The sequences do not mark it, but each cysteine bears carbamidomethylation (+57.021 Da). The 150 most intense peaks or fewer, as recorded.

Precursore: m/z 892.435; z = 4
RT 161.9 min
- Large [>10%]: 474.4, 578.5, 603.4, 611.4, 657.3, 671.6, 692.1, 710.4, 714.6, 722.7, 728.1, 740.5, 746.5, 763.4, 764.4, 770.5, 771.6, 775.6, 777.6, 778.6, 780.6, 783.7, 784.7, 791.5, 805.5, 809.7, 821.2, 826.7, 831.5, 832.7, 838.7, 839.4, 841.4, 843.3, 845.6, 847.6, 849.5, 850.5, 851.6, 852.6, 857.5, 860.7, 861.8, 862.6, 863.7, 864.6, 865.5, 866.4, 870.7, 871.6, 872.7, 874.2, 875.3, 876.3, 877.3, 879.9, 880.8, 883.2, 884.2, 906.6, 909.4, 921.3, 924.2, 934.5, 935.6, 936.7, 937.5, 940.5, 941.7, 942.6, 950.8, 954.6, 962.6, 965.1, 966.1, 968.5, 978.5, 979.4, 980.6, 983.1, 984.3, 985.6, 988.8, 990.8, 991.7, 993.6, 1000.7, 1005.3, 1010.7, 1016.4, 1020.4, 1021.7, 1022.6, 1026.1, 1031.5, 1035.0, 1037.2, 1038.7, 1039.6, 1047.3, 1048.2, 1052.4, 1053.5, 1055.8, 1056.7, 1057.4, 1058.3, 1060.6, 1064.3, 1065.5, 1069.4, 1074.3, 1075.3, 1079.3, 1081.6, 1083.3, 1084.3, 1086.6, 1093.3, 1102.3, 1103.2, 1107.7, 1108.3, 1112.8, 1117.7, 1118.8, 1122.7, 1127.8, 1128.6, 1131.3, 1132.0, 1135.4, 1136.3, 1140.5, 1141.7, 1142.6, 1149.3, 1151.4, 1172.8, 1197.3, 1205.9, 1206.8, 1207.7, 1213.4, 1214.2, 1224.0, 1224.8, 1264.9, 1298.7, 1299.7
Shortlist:
  LLGCHFIGSVAGELINEAVLAMEYGASCEDIAR as its M+1 isotope: medium
  LLGCHFIGSVAGELIN[Deamidated]EAVLAMEYGASCEDIAR: very low
The extra dalton could be deamidation or an isotope peak.
Measured neutral mass: 3565.711 Da (M+1 peak)
Identified fragments under the best match:
850.5,y7
1213.4,b23 2+
978.5,y9
1083.3,b21 2+
784.7,b15 2+
763.4,y6
1056.7,y19 2+
921.3,y8
841.4,b7 or b16 2+
671.6,b13 2+
851.6,y7 isotope
1141.7,y10
979.4,y9 isotope
1142.6,y10 isotope
603.4,y5
941.7,b18 2+
764.4,y6 isotope
474.4,y4

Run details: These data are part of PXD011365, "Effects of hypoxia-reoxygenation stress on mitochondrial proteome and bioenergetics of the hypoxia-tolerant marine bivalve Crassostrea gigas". Species sampled: Magallana gigas. Sample details: material: gill mitochondria; extract: phosphoprotein-enriched mitochondrial proteins. Digestion enzyme: trypsin. Frag. method: CID. Low-resolution MS/MS; allow 0.5 m/z on fragment masses.